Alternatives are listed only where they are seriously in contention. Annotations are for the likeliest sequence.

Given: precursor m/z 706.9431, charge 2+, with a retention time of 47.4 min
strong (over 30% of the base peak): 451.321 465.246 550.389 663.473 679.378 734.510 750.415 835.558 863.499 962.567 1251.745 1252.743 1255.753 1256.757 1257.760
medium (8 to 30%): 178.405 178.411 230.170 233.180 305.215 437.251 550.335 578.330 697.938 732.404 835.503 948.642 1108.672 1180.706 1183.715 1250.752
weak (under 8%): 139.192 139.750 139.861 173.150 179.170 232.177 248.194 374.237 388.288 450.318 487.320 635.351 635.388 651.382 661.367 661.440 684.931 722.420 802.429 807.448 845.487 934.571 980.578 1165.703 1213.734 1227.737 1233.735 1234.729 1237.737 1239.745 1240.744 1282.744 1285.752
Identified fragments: cleaved tag at 305.215, a1 at 437.251, y1 at 451.321, b1 at 465.246, a2 at 550.335, y2 at 550.389, b2 at 578.330, a3 at 651.382, b3-H2O at 661.367, y3 at 663.473, b3 at 679.378, prec-H2O 2+ at 697.938, a4 at 722.420, b4-H2O at 732.404, y4 at 734.510, b4 at 750.415, a5 at 835.503, y5 at 835.558, b5-H2O at 845.487, b5 at 863.499, a6 at 934.571, y6 at 948.642, b6 at 962.567
Proposed sequence: [TMTpro]-C[Carbamidomethyl]LTAIVK[TMTpro] - 99%
Chemical formula: C51[13C]14H115N11[15N]4O16S | Monoisotopic mass: 1411.8718 Da | Backbone bonds with an ion: 6 of 6 | Protein: Annexin A1 (ANXA1, P04083) | Observed mass: 1411.872 Da | Order not shown by the fragments: none

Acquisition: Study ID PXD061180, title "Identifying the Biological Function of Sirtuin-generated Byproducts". The specimen is from Homo sapiens. Conditions of this sample: strain: HCT116; material: cell lysate; extract: soluble fraction after 48-58 °C heat gradient; multiplexed treatments: water control, O-acetyl-ADP-ribose, ADP-ribose, nicotinamide, NAD, AMP (1 mM each). Enzymatic digestion was performed using trypsin. Instrument used: Orbitrap Fusion Lumos. Fragmentation used: HCD.